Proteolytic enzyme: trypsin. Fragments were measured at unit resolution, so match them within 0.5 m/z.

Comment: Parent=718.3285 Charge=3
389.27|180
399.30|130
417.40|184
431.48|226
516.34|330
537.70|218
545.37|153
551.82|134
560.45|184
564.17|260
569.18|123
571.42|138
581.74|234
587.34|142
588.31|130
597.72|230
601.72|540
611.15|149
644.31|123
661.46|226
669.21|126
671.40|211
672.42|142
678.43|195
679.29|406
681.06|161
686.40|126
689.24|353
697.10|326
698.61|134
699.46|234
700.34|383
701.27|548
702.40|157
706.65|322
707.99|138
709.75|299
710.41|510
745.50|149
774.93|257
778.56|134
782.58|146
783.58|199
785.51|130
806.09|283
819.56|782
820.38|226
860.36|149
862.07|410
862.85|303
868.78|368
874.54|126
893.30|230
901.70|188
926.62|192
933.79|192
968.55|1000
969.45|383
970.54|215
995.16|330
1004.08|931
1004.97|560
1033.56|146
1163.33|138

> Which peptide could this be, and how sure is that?
#1 LTSESAQDSNEEM(ox)QAVQAAK (high, 99%)

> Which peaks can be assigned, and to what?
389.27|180 n/a
399.30|130 y4-H2O+
417.40|184 y4+
431.48|226 n/a
516.34|330 y5+
537.70|218 n/a
545.37|153 n/a
551.82|134 n/a
560.45|184 n/a
564.17|260 n/a
569.18|123 n/a
571.42|138 n/a
581.74|234 b11++
587.34|142 y6+
588.31|130 n/a
597.72|230 n/a
601.72|540 n/a
611.15|149 n/a
644.31|123 n/a
661.46|226 y12++
669.21|126 n/a
671.40|211 n/a
672.42|142 n/a
678.43|195 n/a
679.29|406 n/a
681.06|161 n/a
686.40|126 n/a
689.24|353 n/a
697.10|326 n/a
698.61|134 n/a
699.46|234 n/a
700.34|383 n/a
701.27|548 n/a
702.40|157 n/a
706.65|322 n/a
707.99|138 n/a
709.75|299 n/a
710.41|510 n/a
745.50|149 n/a
774.93|257 n/a
778.56|134 n/a
782.58|146 n/a
783.58|199 n/a
785.51|130 n/a
806.09|283 n/a
819.56|782 b15++
820.38|226 n/a
860.36|149 n/a
862.07|410 y16++
862.85|303 n/a
868.78|368 b16++
874.54|126 n/a
893.30|230 n/a
901.70|188 n/a
926.62|192 y17++
933.79|192 n/a
968.55|1000 b18++
969.45|383 n/a
970.54|215 n/a
995.16|330 b19-H2O++
1004.08|931 b19++
1004.97|560 n/a
1033.56|146 b10+
1163.33|138 n/a

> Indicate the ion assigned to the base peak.
m/z 968.55 is assigned as b18++, that is, the first 18 residues (LTSESAQDSNEEMQAVQA), charge 2+.

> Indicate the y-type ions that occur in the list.
y4, y5, y6, y12, y16 and y17.

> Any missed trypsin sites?
None.

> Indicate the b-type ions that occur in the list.
b10, b11, b15, b16, b18 and b19.